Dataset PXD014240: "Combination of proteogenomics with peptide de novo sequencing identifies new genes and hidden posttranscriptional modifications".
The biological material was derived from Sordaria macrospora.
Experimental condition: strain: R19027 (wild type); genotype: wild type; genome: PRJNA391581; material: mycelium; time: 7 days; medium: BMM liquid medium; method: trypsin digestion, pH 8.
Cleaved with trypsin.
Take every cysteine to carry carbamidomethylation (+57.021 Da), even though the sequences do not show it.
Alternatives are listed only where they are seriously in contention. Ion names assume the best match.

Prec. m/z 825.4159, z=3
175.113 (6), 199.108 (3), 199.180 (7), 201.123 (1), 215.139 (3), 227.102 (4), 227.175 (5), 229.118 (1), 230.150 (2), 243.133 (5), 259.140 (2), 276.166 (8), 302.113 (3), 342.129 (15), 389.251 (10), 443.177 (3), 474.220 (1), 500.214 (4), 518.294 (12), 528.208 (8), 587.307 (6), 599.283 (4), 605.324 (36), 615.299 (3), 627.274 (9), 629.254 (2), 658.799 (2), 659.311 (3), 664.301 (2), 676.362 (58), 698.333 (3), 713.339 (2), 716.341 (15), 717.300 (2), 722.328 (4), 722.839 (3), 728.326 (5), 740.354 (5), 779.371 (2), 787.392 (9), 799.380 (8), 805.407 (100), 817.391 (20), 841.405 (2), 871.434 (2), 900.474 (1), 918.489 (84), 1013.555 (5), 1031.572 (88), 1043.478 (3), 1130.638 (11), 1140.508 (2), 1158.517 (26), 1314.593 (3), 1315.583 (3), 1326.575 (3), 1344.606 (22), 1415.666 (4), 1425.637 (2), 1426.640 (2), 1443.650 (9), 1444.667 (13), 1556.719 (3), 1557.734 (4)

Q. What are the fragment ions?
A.
276.166 → y2
389.251 → y3
518.294 → y4
605.324 → y5
676.362 → y6
805.407 → y7
918.489 → y8
1031.572 → y9
1130.638 → y10
230.150 → b2
474.220 → b4
587.307 → b5
716.341 → b6
817.391 → b7
1043.478 → b9
1158.517 → b10
1344.606 → b11
1443.650 → b12
722.328 → b12++
259.140 → y2-NH3
787.392 → y7-H2O
900.474 → y8-H2O
1013.555 → y9-H2O
871.434 → y15-NH3++
698.333 → b6-H2O
799.380 → b7-H2O
1140.508 → b10-H2O
1326.575 → b11-H2O
1425.637 → b12-H2O
1426.640 → b12-NH3
713.339 → b12-H2O++
1415.666 → a12
199.108 → int. TP
199.180 → int. LL-CO
201.123 → int. DL-CO
215.139 → int. LT
227.102 → int. PE
227.175 → int. LL
229.118 → int. DL
243.133 → int. LE
302.113 → int. DW
342.129 → int. PED
443.177 → int. TPED
528.208 → int. PEDW
627.274 → int. PEDWV

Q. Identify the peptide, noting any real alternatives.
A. TKEDLETPEDWVLLEASELTR
Probability correct: 99%
Alternatives: none close

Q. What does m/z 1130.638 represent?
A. The peak at m/z 1130.638 is y10: the last 10 residues (VLLEASELTR), charge 1+.